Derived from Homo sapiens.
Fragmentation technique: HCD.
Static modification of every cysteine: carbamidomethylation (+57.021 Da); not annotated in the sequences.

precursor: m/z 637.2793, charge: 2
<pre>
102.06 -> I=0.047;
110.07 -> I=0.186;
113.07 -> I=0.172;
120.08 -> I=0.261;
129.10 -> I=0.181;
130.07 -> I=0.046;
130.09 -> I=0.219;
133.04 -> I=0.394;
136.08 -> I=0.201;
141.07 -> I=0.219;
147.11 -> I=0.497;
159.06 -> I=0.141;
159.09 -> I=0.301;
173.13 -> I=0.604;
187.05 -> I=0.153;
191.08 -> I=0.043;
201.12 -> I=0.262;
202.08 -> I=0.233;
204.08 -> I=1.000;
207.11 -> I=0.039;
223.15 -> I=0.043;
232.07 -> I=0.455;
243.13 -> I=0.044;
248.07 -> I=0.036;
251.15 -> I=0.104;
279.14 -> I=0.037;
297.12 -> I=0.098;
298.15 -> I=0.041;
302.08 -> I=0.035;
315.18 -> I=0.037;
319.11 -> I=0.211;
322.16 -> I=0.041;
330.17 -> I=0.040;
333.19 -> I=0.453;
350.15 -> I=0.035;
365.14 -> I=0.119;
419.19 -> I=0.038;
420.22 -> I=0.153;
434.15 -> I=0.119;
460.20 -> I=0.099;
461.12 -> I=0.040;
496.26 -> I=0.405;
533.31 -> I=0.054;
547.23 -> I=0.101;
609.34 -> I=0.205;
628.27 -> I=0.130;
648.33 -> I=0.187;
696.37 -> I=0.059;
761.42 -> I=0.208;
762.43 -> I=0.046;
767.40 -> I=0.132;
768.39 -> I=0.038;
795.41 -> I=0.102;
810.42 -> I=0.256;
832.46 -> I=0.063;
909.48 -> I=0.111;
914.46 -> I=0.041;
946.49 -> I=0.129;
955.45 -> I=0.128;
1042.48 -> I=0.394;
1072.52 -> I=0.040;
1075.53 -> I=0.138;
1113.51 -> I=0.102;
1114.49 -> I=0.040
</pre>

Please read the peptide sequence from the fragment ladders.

Neutral mass 1272.544 Da (precursor m/z 637.2793, 2+).

y ladder, starting at 19.018 for water plus a proton, read from the C-terminus:
y1 147.11: +128.09 = K
y2 333.19: +186.08 = W
y3 496.26: +163.07 = Y
y4 609.34: +113.08 = L/I
y5 795.41: +186.07 = W
y6 955.45: +160.04 = C(+57.02)
y7 1042.48: +87.03 = S
y8 1113.51: +71.03 = A
Intact peptide (MH+) less the final y ion: 160.04 = C(+57.02)

The b series is read from the N-terminus and starts from a proton (1.007):
b2 232.07: +231.06 = a mass that would fit A + C(+57.02)
b3 319.11: +87.04 = S

Peptide match CASCWIYWK; calc. mass 1272.542 Da. Note that the steps do not separate L from I.

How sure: 99%
Ion assignments:
| m/z | ion |
|---|---|
| 204.08 | a2 |
| 147.11 | y1 |
| 232.07 | b2 |
| 333.19 | y2 |
| 496.26 | y3 |
| 133.04 | a1 |
| 1042.48 | y7 |
| 159.09 | immonium W |
| 130.09 | y1-NH3 |
| 319.11 | b3 |
| 609.34 | y4 |
| 136.08 | immonium Y |
| 129.10 | y1-H2O |
| 628.27 | precursor-H2O++ |
| 955.45 | y6 |
| 434.15 | internal-SCW |
| 795.41 | y5 |
| 1113.51 | y8 |
| 547.23 | internal-SCWI |
| 460.20 | internal-CWI |
| 322.16 | internal-YW-CO |
| 461.12 | b4-H2O |
| 315.18 | y2-H2O |
| 248.07 | internal-SC |
| 350.15 | internal-YW |